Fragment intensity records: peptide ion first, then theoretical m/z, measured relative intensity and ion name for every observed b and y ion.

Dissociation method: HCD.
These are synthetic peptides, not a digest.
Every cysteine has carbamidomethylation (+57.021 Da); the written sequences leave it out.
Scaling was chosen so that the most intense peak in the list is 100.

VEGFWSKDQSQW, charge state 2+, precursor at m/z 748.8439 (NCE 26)
205.097 53 y1
229.118 84 b2
286.140 59 b3
333.156 22 y2
420.188 11 y3
433.208 30 b4
475.224 1 b8^2
532.743 7 y8^2
539.254 4 b9^2
548.246 3 y4
582.770 13 b10^2
619.287 28 b5
634.788 7 y10^2
646.799 20 b11^2
663.273 4 y5
699.310 6 y11^2
706.320 7 b6
791.368 21 y6
834.414 5 b7
878.400 75 y7
949.441 10 b8
1064.480 100 y8
1077.500 28 b9
1164.532 29 b10
1211.548 9 y9
1268.569 54 y10
1292.591 24 b11
1397.612 2 y11

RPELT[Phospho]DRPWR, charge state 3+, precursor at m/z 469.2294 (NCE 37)
175.119 62 y1
229.629 25 y3^2
254.161 32 b2
307.680 88 y4^2
361.198 20 y2
365.193 34 y5^2
383.204 40 b3
458.251 100 y3
496.288 9 b4
614.352 12 y4
729.379 3 y5

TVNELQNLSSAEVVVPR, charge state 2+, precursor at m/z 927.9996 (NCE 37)
175.119 29 y1
201.123 41 b2
272.172 96 y2
315.166 38 b3
371.240 50 y3
444.209 34 b4
470.309 25 y4
557.293 5 b5
569.377 39 y5
685.352 3 b6
698.420 14 y6
769.457 17 y7
799.394 3 b7
856.489 35 y8
912.479 3 b8
943.521 100 y9
1056.605 38 y10
1170.648 63 y11
1298.706 48 y12
1411.790 20 y13
1540.833 5 y14
1654.876 4 y15

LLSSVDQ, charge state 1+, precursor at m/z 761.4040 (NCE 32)
147.076 40 y1
227.175 71 b2
262.103 100 y2
314.207 32 b3
361.172 19 y3
401.239 10 b4
535.236 17 y5
615.335 11 b6

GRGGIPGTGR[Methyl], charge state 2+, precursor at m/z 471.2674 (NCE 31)
189.135 21 y1
214.130 16 b2
246.156 3 y2
251.143 10 y5^2
271.151 2 b3
328.173 2 b4
404.225 5 y4
441.257 28 b5
442.757 4 y9^2
501.278 100 y5
595.331 7 b7
614.362 5 y6
671.383 7 y7
696.379 10 b8
728.405 50 y8
753.400 22 b9

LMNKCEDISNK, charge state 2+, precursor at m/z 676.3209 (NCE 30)
147.113 18 y1
245.132 11 b2
261.156 30 y2
348.188 64 y3
461.272 33 y4
487.270 43 b4
497.237 14 y8^2
554.259 91 y9^2
576.299 17 y5
619.779 75 y10^2
705.341 24 y6
865.372 100 y7
891.370 27 b7
993.467 7 y8
1004.454 21 b8
1091.486 15 b9
1107.510 79 y9
1238.550 12 y10

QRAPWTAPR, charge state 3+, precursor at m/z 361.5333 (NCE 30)
136.589 2 y2^2
175.119 30 y1
178.606 5 b3^2
227.132 1 b4^2
272.172 42 y2
285.167 16 b2
320.172 1 b5^2
343.209 42 y3
356.204 54 b3
364.198 1 y6^2
444.257 100 y4
453.257 5 b4
477.767 3 y8^2
630.336 10 y5
639.336 10 b5
727.389 2 y6
798.426 1 y7

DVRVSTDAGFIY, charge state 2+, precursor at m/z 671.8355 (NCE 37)
182.081 26 y1
215.103 2 b2
295.165 18 y2
371.204 7 b3
387.193 3 b7^2
422.712 2 b8^2
451.222 1 b9^2
470.272 3 b4
557.304 3 b5
658.352 10 b6
773.379 48 b7
844.416 7 b8
901.437 100 b9
1048.506 53 b10
1161.590 2 b11